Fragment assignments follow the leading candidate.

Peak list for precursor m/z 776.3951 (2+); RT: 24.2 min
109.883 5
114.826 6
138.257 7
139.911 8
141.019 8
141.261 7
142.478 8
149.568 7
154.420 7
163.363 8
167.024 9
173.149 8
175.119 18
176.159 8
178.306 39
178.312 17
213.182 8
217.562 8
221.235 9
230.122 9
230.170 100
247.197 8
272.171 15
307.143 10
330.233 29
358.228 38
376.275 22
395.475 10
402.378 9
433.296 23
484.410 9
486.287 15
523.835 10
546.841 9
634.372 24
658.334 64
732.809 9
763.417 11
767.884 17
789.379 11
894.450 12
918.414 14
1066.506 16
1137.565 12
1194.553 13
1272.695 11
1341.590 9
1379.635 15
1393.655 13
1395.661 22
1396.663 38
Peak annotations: 376.275 -> y1; 433.296 -> y2; 634.372 -> y4; 763.417 -> y5; 894.450 -> y6; 1066.506 -> y8; 1194.553 -> y9; 358.228 -> b1; 486.287 -> b2; 658.334 -> b4; 789.379 -> b5; 918.414 -> b6; 330.233 -> a1; 767.884 -> precursor-17^2; 230.170 -> intact tag
Interpretation: [TMT6plex]-QQGDMESNGK[TMT6plex] [99%]
PTMs: a TMT 6/10/11-plex tag on the N-terminus and a TMT 6/10/11-plex tag on K10 | Elemental formula: C57[13C]8H108N16[15N]2O23S | Calculated mass: 1550.7765 Da | Precursor mass error: -0.5 ppm | Matched intensity: 50% | Bond coverage: 7 of 9 | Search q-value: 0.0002 | From protein: Glucose-6-phosphate isomerase (Gpi, P06745) | Organism: Mus musculus | Observed mass: 1550.776 Da

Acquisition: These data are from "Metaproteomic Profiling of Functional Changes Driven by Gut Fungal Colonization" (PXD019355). Biological source: Mus musculus. Recorded for this sample: material: jejunal tissue. Cleavage enzyme: trypsin. The mass spectrometer used was Orbitrap Fusion Lumos, with HCD as the fragmentation method.